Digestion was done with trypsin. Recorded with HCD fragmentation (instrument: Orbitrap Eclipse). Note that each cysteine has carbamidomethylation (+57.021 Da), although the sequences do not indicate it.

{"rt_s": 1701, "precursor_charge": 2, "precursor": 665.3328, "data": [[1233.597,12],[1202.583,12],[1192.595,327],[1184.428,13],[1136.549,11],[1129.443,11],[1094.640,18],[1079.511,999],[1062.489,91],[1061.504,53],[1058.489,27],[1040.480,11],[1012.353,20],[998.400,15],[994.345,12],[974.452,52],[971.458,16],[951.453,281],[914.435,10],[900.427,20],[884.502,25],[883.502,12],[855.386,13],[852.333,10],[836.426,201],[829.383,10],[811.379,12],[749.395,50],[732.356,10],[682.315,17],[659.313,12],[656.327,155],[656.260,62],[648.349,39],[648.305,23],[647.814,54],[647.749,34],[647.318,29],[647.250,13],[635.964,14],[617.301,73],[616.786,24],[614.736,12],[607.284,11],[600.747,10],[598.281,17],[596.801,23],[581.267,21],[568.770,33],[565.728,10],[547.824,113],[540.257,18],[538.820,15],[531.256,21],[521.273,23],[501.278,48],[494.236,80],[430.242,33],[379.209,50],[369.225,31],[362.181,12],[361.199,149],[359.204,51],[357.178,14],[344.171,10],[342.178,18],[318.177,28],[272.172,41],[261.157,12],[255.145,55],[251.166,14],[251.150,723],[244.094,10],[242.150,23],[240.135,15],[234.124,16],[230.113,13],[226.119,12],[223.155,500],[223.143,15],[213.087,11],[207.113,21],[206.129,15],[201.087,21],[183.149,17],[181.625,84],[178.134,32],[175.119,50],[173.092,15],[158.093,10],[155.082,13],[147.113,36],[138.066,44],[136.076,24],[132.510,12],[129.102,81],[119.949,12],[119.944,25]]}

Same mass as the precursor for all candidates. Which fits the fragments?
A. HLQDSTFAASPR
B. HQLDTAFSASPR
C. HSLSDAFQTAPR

Best fit: A

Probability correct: 0.99
Identified fragments:
mz,ion
158.093,y1-NH3
175.119,y1
223.155,a2
230.113,int AAS
242.150,int LQ
244.094,int QD
251.150,b2
255.145,y2-NH3
272.172,y2
342.178,y3-NH3
357.178,int LQD
359.204,y3
361.199,b3-H2O
362.181,b3-NH3
379.209,b3
430.242,y4
494.236,b4
501.278,y5
531.256,y10-H2O 2+
540.257,y10 2+
581.267,b5
596.801,y11 2+
648.349,y6
656.327,p-H2O 2+
682.315,b6
749.395,y7
811.379,b7-H2O
829.383,b7
836.426,y8
900.427,b8
951.453,y9
971.458,b9
1040.480,b10-H2O
1058.489,b10
1061.504,y10-H2O
1062.489,y10-NH3
1079.511,y10
1192.595,y11